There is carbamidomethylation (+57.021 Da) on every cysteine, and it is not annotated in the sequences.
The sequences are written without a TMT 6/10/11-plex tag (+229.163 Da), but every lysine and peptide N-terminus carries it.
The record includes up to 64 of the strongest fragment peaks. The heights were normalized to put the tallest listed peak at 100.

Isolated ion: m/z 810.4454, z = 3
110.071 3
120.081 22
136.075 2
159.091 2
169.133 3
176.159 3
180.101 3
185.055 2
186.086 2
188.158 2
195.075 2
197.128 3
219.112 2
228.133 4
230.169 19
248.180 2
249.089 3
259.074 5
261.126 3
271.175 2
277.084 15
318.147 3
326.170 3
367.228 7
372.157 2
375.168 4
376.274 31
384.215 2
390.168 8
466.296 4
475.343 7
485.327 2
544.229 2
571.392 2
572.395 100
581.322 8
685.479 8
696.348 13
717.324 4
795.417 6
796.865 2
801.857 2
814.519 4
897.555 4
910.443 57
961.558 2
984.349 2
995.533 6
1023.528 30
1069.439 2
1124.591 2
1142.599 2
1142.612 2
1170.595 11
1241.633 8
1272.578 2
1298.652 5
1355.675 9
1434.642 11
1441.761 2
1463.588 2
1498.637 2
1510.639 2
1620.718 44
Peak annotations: 376.27: y1 +K; 475.34: y2 +V; 572.40: y3 +P; 685.48: y4 +I; 814.52: y5 +E; 961.56: y6 +M(ox); 367.23: b1 +H; 466.30: b2 +V; 581.32: b3 +D; 696.35: b4 +D; 795.42: b5 +V; 910.44: b6 +D; 1023.53: b7 +L; 1170.60: b8 +F; 1241.63: b9 +A; 1298.65: b10 +G; 1355.68: b11 +G; 897.56: y6-CH4SO; 995.53: a7; 1142.60: a8; 169.13: int(PV-CO); 186.09: int(AGG); 197.13: int(PV); 219.11: int(FA); 228.13: int(GGI); 249.09: int(M(ox)E-CO); 259.07: int(M(ox)E-H2O); 261.13: int(IM(ox)); 277.08: int(M(ox)E); 318.15: int(GIM(ox)); 372.16: int(IM(ox)E-H2O); 375.17: int(GGIM(ox)); 390.17: int(IM(ox)E); 110.07: immonium H; 120.08: immonium F; 230.17: cleaved tag
Possible sequences: {"HVDDVDLFAGGIM(ox)EIPVK": "99%"}
Mods: oxidation on M13
Mass error: +2.7 ppm
Explained intensity: 79%
Protein: Uncharacterized protein (NEMVEDRAFT_v1g142064, A7T1P5)
Organism: Nematostella vectensis
Residues whose order the peaks leave open: none

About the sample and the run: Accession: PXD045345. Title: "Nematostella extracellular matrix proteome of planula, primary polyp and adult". Sample species: Nematostella vectensis. The sample: material: decellularized mesoglea (extracellular matrix). Digestion of the proteins employed trypsin. The spectra were recorded on Q Exactive.